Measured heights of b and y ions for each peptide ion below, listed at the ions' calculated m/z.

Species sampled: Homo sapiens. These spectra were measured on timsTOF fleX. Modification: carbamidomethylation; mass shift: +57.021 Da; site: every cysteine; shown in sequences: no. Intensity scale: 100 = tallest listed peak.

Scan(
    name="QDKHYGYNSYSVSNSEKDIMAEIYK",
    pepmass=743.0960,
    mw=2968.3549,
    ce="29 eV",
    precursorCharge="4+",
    mzs=[310.176,423.260,509.247,547.239,552.303,555.797,623.340,628.770,663.834,672.286,672.310,721.820,729.331,754.380,764.372,813.906,857.422,867.464,892.395,930.395,938.953,982.469,982.491,1006.438,1051.956,1108.498,1121.023,1149.533,1231.065,1274.058,1326.661],
    intensities=[32,34,69,66,36,62,39,46,84,66,38,73,39,41,84,75,100,27,22,68,38,75,90,32,50,70,55,54,43,24,6],
    ion=["y2","y3","b4","b9²⁺","y4","y9²⁺","y5","b10²⁺","y11²⁺","b11²⁺","b5","b12²⁺","b6","y6","y13²⁺","y14²⁺","y15²⁺","y7","b7","b16²⁺","y16²⁺","y17²⁺","y8","b8","b18²⁺","b19²⁺","y19²⁺","y20²⁺","y21²⁺","b22²⁺","y11"]
)

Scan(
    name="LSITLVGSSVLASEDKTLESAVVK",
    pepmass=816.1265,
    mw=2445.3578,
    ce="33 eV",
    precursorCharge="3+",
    mzs=[415.255,528.339,627.408,653.348,688.867,745.445,771.461,838.459,881.975,910.486,960.020,1016.562,1067.086,1070.646,1089.615,1123.628,1141.683,1167.144,1305.690,1376.727],
    intensities=[39,58,42,54,6,11,48,29,100,81,67,44,46,30,15,41,46,25,26,29],
    ion=["b4","b5","b6","y12²⁺","y13²⁺","y7","b8","y16²⁺","y17²⁺","y18²⁺","y19²⁺","y20²⁺","y21²⁺","b11","y10","y22²⁺","b12","y23²⁺","y12","y13"]
)

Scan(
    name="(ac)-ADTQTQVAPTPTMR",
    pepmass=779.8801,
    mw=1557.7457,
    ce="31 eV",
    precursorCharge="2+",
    mzs=[306.159,330.130,407.207,458.188,504.260,559.236,605.308,687.294,702.360,773.397,786.363,857.400,872.466,954.453,1000.524,1055.500,1101.572,1229.631],
    intensities=[51,59,49,74,88,73,37,44,68,100,70,50,33,61,36,19,37,32],
    ion=["y2","b3","y3","b4","y4","b5","y5","b6","y6","y7","b7","b8","y8","b9","y9","b10","y10","y11"]
)

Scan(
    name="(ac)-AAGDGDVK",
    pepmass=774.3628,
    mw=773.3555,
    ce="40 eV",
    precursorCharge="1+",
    mzs=[246.181,357.140,361.208,414.162,418.230,529.189,533.257,590.278,628.257,661.315],
    intensities=[22,91,46,36,100,53,48,98,25,61],
    ion=["y2","b4","y3","b5","y4","b6","y5","y6","b7","y7"]
)

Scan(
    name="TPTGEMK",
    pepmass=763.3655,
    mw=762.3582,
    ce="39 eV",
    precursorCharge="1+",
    mzs=[464.217,486.219,565.265,617.260,662.318],
    intensities=[75,100,59,18,52],
    ion=["y4","b5","y5","b6","y6"]
)

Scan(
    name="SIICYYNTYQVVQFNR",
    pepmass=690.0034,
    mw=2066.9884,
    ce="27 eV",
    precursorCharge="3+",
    mzs=[436.230,445.746,527.277,564.289,634.823,637.301,663.357,762.426,800.365,877.901,890.484,934.443,1015.455,1154.595,1178.519,1306.577,1405.646],
    intensities=[61,100,58,59,45,22,32,38,55,33,68,39,38,34,51,30,22],
    ion=["y3","y7²⁺","y8²⁺","y4","y10²⁺","b5","y5","y6","b6","y13²⁺","y7","y14²⁺","b8","y9","b9","b10","b11"]
)

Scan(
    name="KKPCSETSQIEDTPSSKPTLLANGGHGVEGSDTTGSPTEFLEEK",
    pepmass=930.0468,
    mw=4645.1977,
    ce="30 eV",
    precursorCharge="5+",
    mzs=[405.198,496.750,518.282,568.777,580.292,601.313,665.350,794.393,888.409,918.435,992.494,1079.526,1136.547,1338.642],
    intensities=[57,73,46,54,59,60,54,22,100,97,61,19,51,34],
    ion=["y3","y8²⁺","y4","y10²⁺","b10²⁺","b5","y5","y6","b16²⁺","b8","y8","y9","y10","y12"]
)

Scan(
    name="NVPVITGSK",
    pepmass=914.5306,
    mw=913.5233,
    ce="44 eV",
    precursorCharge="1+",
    mzs=[291.166,410.240,505.298,523.324,624.372,701.419,768.425],
    intensities=[38,89,66,81,100,69,39],
    ion=["y3","b4","y5","b5","b6","y7","b8"]
)

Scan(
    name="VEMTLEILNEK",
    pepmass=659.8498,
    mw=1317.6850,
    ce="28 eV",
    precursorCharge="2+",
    mzs=[229.118,360.159,390.198,461.206,503.282,574.291,616.366,703.333,745.409,816.417,858.493,929.501,959.541,1090.581,1219.624],
    intensities=[80,38,44,63,44,53,54,35,93,31,73,31,43,100,7],
    ion=["b2","b3","y3","b4","y4","b5","y5","b6","y6","b7","y7","b8","y8","y9","y10"]
)

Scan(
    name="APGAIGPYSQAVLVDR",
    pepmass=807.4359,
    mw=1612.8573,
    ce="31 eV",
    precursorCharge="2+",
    mzs=[297.156,389.214,410.240,467.261,502.298,814.409,887.495,1204.632,1317.716],
    intensities=[48,33,77,53,38,38,49,100,47],
    ion=["b4","y3","b5","b6","y4","b9","y8","y11","y12"]
)